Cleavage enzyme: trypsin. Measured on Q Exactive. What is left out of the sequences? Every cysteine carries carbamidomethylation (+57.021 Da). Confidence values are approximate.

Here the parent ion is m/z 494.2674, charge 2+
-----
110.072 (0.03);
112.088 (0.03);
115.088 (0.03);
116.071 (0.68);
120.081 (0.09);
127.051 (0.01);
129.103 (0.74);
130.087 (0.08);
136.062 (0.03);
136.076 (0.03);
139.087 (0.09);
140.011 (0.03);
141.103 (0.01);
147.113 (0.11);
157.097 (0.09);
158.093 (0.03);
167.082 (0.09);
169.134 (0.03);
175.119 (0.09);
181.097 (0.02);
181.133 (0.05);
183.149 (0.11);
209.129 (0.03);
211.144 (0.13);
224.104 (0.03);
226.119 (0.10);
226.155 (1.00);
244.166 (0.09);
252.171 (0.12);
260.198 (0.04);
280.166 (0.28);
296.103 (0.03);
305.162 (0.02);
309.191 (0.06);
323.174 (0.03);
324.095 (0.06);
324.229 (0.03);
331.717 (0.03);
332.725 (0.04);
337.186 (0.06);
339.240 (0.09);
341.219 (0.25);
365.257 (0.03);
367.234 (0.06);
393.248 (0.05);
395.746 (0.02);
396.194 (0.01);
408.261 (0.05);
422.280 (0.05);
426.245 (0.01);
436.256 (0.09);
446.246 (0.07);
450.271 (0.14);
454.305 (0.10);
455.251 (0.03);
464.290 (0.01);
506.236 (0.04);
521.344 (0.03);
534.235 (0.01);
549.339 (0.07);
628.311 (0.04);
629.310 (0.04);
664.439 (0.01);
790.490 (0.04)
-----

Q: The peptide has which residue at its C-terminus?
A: Proline [P].

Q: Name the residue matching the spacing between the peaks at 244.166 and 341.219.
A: A residue mass of 97.053, that of proline (P), matches the observed gap of 97.053.

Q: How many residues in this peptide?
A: 9 residues.

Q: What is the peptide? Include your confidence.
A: VGS[Phospho]PIIPKP
Match confidence: secure, 99%

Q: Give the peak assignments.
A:
226.155: y2-H2O+
129.103: a2+
116.071: y1+
341.219: y3+
211.144: PI internal
183.149: PI-CO internal
454.305: y4+
226.119: b3-H3PO4+
436.256: b5-H3PO4+
139.087: b2-H2O+
244.166: y2+
157.097: b2+
339.240: IPK internal
549.339: b6-H3PO4+
324.095: b3+
367.234: y7-H3PO4++
506.236: a5+
790.490: y8-H3PO4+
332.725: y6++
629.310: b6-H2O+
323.174: b4-H3PO4+
324.229: PII internal
296.103: a3+
395.746: y8-H3PO4++
664.439: y6+
534.235: b5+

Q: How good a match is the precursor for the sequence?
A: Computed m/z 494.2674, giving +0.1 ppm error.

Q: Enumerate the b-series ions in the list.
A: b2, b3 and b5.